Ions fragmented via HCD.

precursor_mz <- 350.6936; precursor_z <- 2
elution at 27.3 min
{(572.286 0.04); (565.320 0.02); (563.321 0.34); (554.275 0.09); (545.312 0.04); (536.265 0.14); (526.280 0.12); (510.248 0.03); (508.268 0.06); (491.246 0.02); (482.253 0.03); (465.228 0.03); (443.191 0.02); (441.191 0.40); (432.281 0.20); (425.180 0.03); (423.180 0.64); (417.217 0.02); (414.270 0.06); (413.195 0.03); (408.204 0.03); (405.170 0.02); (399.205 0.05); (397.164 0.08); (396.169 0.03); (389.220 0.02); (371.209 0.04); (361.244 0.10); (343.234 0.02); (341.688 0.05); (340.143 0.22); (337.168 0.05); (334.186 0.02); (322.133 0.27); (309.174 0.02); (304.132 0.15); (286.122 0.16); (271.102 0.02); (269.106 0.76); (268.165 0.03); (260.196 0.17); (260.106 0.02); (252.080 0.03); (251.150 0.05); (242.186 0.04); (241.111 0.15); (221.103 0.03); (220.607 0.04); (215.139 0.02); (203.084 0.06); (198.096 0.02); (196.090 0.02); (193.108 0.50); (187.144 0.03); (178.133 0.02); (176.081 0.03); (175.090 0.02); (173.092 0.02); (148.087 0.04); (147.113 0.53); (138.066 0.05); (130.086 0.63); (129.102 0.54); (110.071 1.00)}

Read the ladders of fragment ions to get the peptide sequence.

The precursor at m/z 350.6936, charge 2+, has a neutral mass of 699.373 Da.

Reading the y ions from the C-terminus, with water plus a proton (19.018) as the start:
y1 147.113: +128.095 = K
y2 260.196: +113.083 = L/I
y3 361.244: +101.048 = T
y4 432.281: +71.037 = A
y5 563.321: +131.040 = M
Intact peptide (MH+) less the final y ion: 137.06 = H

b series from the N-terminal end, starting value H+ (1.007):
b2 269.106: +268.099 = possibly H + M
b3 340.143: +71.037 = A
b4 441.191: +101.048 = T
b5 554.275: +113.084 = L/I
Going from the last b ion to the whole peptide (MH+ minus water): 128.09 = K

For the matched peptide, HMATLK, the calculated mass is 699.374 Da. These steps cannot tell L from I.

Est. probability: 0.99
Marked peaks: Imm-H 110.07 | y1-H2O 129.10 | y1-NH3 130.09 | y1 147.11 | int. AT 173.09 | int. MA-CO 175.09 | int. TL-CO 187.14 | int. MA 203.08 | int. TL 215.14 | a2 241.11 | y2-H2O 242.19 | y2 260.20 | b2 269.11 | int. MAT-H2O 286.12 | int. MAT 304.13 | b3-H2O 322.13 | b3 340.14 | prec-H2O++ 341.69 | y3-H2O 343.23 | y3 361.24 | a4 413.20 | y4-H2O 414.27 | int. MATL 417.22 | b4-H2O 423.18 | y4 432.28 | b4 441.19 | a5 526.28 | b5-H2O 536.27 | y5-H2O 545.31 | b5 554.28 | y5 563.32